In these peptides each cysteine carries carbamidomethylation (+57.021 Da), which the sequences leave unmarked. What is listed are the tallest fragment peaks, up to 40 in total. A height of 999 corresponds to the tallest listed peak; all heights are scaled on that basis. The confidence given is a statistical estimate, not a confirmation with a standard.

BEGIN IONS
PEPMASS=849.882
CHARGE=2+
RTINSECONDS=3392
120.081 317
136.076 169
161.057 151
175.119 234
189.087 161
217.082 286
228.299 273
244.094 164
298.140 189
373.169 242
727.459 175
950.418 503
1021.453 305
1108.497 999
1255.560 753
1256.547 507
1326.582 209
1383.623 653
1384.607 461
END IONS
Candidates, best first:
  DTVGAFSASCFYFAR, 0.99
Modified residues: only the fixed ones | Elemental formula: C77H107N19O23S | Calculated mass: 1697.7508 Da | Source protein: Sialic acid-specific 9-O-acetylesterase (CCNA_03151, A0A0H3CCH7) | Position in protein: 165-179 | Order not shown by the fragments: D1-T2, S9-A14
Fragment annotation:
  120.081 immonium F
  136.076 immonium Y
  175.119 y1
  189.087 a2
  217.082 b2
  298.140 b3-H2O
  373.169 b4
  950.418 y7
  1021.453 y8
  1108.497 y9
  1255.560 y10
  1326.582 y11
  1383.623 y12

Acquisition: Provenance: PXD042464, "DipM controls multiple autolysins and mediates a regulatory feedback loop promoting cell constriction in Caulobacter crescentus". The biological material was derived from Caulobacter vibrioides. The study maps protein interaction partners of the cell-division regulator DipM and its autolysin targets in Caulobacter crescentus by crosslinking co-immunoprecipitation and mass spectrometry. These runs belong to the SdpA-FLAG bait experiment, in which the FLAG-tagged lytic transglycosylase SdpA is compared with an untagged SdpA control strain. Recorded for this sample: strain: NA1000 derivative; material: cells; extract: anti-FLAG co-immunoprecipitation after formaldehyde crosslinking. Digestion protease: trypsin. Spectra were acquired by HCD fragmentation; the instrument was Q Exactive Plus.